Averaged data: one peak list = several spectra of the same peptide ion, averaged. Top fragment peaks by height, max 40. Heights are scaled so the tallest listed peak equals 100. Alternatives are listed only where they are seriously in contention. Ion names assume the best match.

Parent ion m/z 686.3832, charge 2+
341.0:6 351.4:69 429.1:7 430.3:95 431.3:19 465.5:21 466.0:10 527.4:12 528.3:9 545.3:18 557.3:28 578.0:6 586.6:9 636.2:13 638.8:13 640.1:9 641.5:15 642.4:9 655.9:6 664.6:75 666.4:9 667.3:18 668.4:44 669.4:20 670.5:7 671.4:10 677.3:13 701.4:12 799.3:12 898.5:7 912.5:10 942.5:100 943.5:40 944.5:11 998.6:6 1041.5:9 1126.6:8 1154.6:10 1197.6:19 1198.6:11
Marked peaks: {"430.3": "y4", "545.3": "y5 +D", "701.4": "y6 +R", "351.4": "y6^2", "465.5": "y8^2 +LD", "586.6": "y10^2 +IE", "636.2": "y11^2 +V", "671.4": "b6", "942.5": "b8 +RD", "1126.6": "b10 +LA", "1197.6": "b11 +A", "912.5": "y8-NH3", "1041.5": "y9-NH3", "1154.6": "y10-NH3", "677.3": "precursor-H2O^2", "431.3": "y4 isotope", "943.5": "b8 isotope", "1198.6": "b11 isotope"}
Hits:
- TVIELDRDLAAR (prob. 0.99)
Theoretical neutral mass: 1370.7518 Da
Explained intensity: 59%
Backbone bonds with an ion: 8 of 11
Taxon: Escherichia coli
Residues the ladder does not order: I3-E4, L5-D6, L9-A10

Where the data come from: organism=Escherichia coli. Precursors were fragmented using CID. Fragment m/z values are accurate only to about 0.5.